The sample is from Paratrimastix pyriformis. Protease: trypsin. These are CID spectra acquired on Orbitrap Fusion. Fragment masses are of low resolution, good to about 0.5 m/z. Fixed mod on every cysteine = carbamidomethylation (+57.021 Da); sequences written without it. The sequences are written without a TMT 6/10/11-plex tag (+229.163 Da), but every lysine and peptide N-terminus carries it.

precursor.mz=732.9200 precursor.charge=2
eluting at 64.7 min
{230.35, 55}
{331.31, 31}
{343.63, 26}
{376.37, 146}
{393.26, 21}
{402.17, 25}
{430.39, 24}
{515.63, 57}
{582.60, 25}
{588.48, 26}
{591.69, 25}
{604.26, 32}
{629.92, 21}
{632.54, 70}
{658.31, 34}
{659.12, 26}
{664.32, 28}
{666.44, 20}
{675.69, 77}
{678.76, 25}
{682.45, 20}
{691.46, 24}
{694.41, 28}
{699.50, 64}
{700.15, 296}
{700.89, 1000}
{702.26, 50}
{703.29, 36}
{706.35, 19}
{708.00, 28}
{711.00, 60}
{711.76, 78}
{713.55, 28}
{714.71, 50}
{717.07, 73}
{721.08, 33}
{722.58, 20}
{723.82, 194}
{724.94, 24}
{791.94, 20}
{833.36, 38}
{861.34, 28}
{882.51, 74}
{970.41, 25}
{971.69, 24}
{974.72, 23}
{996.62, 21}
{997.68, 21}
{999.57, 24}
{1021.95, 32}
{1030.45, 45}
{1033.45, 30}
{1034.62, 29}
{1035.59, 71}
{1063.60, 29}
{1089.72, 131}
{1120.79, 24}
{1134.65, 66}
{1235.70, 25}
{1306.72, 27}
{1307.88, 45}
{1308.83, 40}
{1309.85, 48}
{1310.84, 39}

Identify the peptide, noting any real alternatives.
TATESAALDK
Probability: 99%

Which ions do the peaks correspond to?
331.31: b(1)
376.37: y(1)
632.54: b(4)
675.69: y(4)
723.82: p-H2O^2
974.72: b(8)
1063.60: y(8)
1089.72: b(9)
1134.65: y(9)

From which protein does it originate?
Actin 2 (PAPYR_5869, A0ABQ8UGT6), residues 316 to 325.